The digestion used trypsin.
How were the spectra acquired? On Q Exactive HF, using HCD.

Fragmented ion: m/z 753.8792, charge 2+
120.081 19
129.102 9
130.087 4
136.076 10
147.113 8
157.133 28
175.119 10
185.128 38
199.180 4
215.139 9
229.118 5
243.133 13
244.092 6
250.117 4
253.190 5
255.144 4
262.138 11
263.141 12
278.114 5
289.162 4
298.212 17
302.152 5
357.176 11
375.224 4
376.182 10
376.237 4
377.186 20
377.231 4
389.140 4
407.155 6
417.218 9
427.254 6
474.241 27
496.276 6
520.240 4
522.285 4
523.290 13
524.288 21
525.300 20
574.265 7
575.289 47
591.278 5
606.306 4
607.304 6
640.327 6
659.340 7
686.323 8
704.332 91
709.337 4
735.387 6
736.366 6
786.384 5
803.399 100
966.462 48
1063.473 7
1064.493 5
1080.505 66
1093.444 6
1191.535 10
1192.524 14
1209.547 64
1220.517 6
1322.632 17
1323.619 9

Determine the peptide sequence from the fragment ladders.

Charge 2+ and m/z 753.8792 put the neutral mass of the precursor at 1505.744 Da.

The y series goes from the C-terminus, and its starting value is water plus a proton (19.018):
y1 175.119: +156.101 = R
y2 289.162: +114.043 = N
y ion 417.218: +128.056 = a gap that could be Q, or A + G
y ion 474.241: +57.023 = G
y ion 575.289: +101.048 = T
y ion 704.332: +129.043 = E
y ion 803.399: +99.067 = V
y ion 966.462: +163.063 = Y
y ion 1080.505: +114.043 = N
y ion 1209.547: +129.042 = E
y ion 1322.632: +113.085 = L/I
The last y ion falls 184.12 short of MH+, which corresponds to a gap that could be A + L/I

Stepping through the b ions from the N-terminus, beginning from a proton (1.007):
b2 185.128: +184.121 = a gap that could be A + L/I
b3 298.212: +113.084 = L/I
b4 427.254: +129.042 = E

Together the steps give <gap 184.121>LENYVETG<gap 128.056>NR, with each open stretch written as its mass. L = Leu or Ile.

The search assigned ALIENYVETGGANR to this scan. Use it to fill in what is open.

Gap 184.121 -> AL (184.121)
Gap 128.056 -> GA (128.059)
Its calculated mass is 1505.747 Da, and the precursor gives 1505.744.

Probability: 0.99
Peak assignments:
m/z 175.119: y1 +R
m/z 289.162: y2 +N
m/z 417.218: y4 +GA
m/z 474.241: y5 +G
m/z 575.289: y6 +T
m/z 704.332: y7 +E
m/z 803.399: y8 +V
m/z 966.462: y9 +Y
m/z 1080.505: y10 +N
m/z 1209.547: y11 +E
m/z 1322.632: y12 +I
m/z 185.128: b2 +AL
m/z 298.212: b3 +I
m/z 427.254: b4 +E
m/z 686.323: y7-H2O
m/z 1063.473: y10-NH3
m/z 1191.535: y11-H2O
m/z 1192.524: y11-NH3
m/z 523.290: b5-H2O
m/z 157.133: a2
m/z 215.139: int(IE-CO)
m/z 229.118: int(VE)
m/z 243.133: int(IE)
m/z 244.092: int(EN)
m/z 250.117: int(NY-CO)
m/z 278.114: int(NY)
m/z 357.176: int(IEN)
m/z 407.155: int(ENY)
m/z 520.240: int(IENY)
m/z 136.076: imm Y